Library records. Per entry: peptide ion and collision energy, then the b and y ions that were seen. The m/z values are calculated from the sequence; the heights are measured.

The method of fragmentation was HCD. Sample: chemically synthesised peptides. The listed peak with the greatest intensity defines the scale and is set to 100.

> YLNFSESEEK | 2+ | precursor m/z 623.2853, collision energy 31
(147.113,4) y1+,
(276.155,10) y2+,
(277.155,37) b2+,
(391.198,17) b3+,
(405.198,4) y3+,
(428.190,1) y7++,
(492.230,21) y4+,
(538.266,2) b4+,
(621.273,12) y5+,
(708.305,44) y6+,
(855.373,34) y7+,
(969.416,100) y8+,
(970.415,23) b8+,
(1082.500,14) y9+

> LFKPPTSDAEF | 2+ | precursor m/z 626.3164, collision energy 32
(166.086,100) y1+,
(261.160,20) b2+,
(295.129,11) y2+,
(389.255,3) b3+,
(443.737,14) b8++,
(486.307,5) b4+,
(684.408,3) b6+,
(766.325,11) y7+,
(771.440,5) b7+,
(863.378,89) y8+,
(886.467,19) b8+,
(957.504,28) b9+,
(991.473,41) y9+,
(1086.547,21) b10+,
(1138.542,9) y10+

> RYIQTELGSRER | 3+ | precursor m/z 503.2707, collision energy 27
(175.119,26) y1+,
(281.161,3) b4++,
(302.662,7) y5++,
(331.685,3) b5++,
(359.204,100) y6++,
(423.725,4) y7++,
(433.256,10) b3+,
(561.314,14) b4+,
(594.820,13) y10++,
(602.825,8) b10++,
(604.316,15) y5+,
(662.362,10) b5+,
(667.347,53) b11++,
(676.352,55) y11++,
(717.400,14) y6+,
(791.405,57) b6+

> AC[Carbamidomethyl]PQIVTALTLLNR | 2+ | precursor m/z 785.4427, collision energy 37
(175.119,19) y1+,
(232.075,23) b2+,
(289.162,7) y2+,
(402.246,12) y3+,
(457.186,9) b4+,
(515.330,10) y4+,
(570.270,4) b5+,
(616.378,20) y5+,
(669.909,2) y12++,
(729.462,25) y6+,
(800.499,32) y7+,
(901.547,84) y8+,
(1000.615,100) y9+,
(1113.699,66) y10+,
(1241.758,10) y11+,
(1338.810,42) y12+

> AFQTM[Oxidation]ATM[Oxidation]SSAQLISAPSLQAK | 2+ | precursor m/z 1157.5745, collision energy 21
(218.150,6) y2+,
(346.208,11) y3+,
(448.219,2) b4+,
(595.254,6) b5+,
(643.377,100) y6+,
(666.292,5) b6+,
(714.414,23) y7+,
(767.339,3) b7+,
(801.446,85) y8+,
(914.375,4) b8+,
(914.531,23) y9+,
(933.969,6) y18++,
(984.492,14) y19++,
(1001.407,6) b9+,
(1027.615,13) y10+,
(1048.522,15) y20++,
(1088.439,5) b10+,
(1155.673,13) y11+,
(1159.476,7) b11+,
(1226.710,10) y12+,
(1287.534,11) b12+,
(1313.742,9) y13+,
(1513.703,51) b14+,
(1547.810,9) y15+,
(1600.734,11) b15+,
(1648.857,13) y16+,
(1671.772,31) b16+,
(1719.895,9) y17+,
(1866.930,4) y18+,
(1968.941,4) b19+

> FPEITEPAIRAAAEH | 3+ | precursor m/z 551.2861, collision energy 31
(156.077,87) y1+,
(245.128,31) b2+,
(285.119,8) y2+,
(356.156,5) y3+,
(374.171,28) b3+,
(468.257,100) y9++,
(487.255,8) b4+,
(532.778,21) y10++,
(583.302,80) y11++,
(639.844,85) y12++,
(654.332,5) y6+,
(684.370,3) b13++,
(704.365,64) y13++,
(717.345,3) b6+,
(748.891,8) b14++,
(752.891,18) y14++,
(935.506,36) y9+,
(1064.548,5) y10+,
(1165.596,8) y11+

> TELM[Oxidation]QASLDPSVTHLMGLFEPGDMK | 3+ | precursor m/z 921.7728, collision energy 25
(147.113,12) y1+,
(231.098,46) b2+,
(278.153,21) y2+,
(344.182,26) b3+,
(491.217,40) b4+,
(547.254,48) y5+,
(619.276,26) b5+,
(676.297,10) y6+,
(687.831,7) y12++,
(690.313,30) b6+,
(763.861,10) b14++,
(831.405,9) y15++,
(879.931,100) y16++,
(890.429,11) b8+,
(937.445,37) y17++,
(993.471,22) y9+,
(993.987,24) y18++,
(1005.456,20) b9+,
(1037.503,87) y19++,
(1073.021,57) y20++,
(1124.511,16) y10+,
(1137.051,52) y21++,
(1210.568,15) y22++,
(1237.596,6) y11+,
(1758.855,6) y16+